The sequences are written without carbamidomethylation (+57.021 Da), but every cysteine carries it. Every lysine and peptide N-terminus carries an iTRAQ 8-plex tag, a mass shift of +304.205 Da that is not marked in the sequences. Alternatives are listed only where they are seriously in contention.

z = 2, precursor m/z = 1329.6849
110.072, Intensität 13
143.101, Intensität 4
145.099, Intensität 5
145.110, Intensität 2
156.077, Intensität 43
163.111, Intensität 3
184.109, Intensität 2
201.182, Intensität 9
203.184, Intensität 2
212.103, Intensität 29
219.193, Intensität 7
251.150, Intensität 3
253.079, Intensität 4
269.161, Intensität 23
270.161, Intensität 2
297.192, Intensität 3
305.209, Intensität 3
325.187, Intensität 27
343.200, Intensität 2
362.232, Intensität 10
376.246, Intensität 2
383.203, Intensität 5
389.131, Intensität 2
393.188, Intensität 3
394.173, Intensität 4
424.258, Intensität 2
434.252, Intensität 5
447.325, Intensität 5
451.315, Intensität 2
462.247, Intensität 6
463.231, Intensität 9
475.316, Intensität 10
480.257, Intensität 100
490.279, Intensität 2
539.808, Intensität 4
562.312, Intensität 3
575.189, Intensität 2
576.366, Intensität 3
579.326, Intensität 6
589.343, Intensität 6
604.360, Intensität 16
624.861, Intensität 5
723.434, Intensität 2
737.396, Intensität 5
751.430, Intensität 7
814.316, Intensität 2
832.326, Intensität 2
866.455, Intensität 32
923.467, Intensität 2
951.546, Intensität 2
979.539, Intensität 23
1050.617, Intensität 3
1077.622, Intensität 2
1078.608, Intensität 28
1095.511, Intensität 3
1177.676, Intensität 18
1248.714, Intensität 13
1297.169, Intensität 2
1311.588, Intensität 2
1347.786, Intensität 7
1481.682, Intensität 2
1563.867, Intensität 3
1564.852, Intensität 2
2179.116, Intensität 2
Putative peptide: GLEFDLVVAVTDGDADSAVPNLH [99%]
PTMs: only the fixed ones
Calculated mass: 2657.3491 Da
Share of listed intensity explained: 83%
Bond coverage: 18 of 22
Measured neutral mass: 2657.355 Da
Residues whose order the peaks leave open: T11-D12, G13-D14, A15-D16, S17-A18
Peak annotations: H immonium 110.072, y1 156.077, internal PN-CO 184.109, internal PN 212.103, y2-H2O 251.150, y2 269.161, internal PNL 325.187, b1 362.232, y3 383.203, internal TDGD 389.131, internal VPNL 424.258, a2 447.325, y4-H2O 462.247, y4-NH3 463.231, b2 475.316, y4 480.257, a3 576.366, y5 579.326, b3 604.360, a4 723.434, y7 737.396, b4 751.430, b5 866.455, y9 923.467, a6 951.546, b6 979.539, a7 1050.617, b7 1078.608, y11 1095.511, b8 1177.676, b9 1248.714, y13 1311.588, b10 1347.786, y15 1481.682, b12 1563.867, b19 2179.116

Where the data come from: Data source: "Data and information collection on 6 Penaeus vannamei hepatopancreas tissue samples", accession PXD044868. The analysed material came from Penaeus vannamei. The protease used was trypsin. Spectra from Q Exactive HF.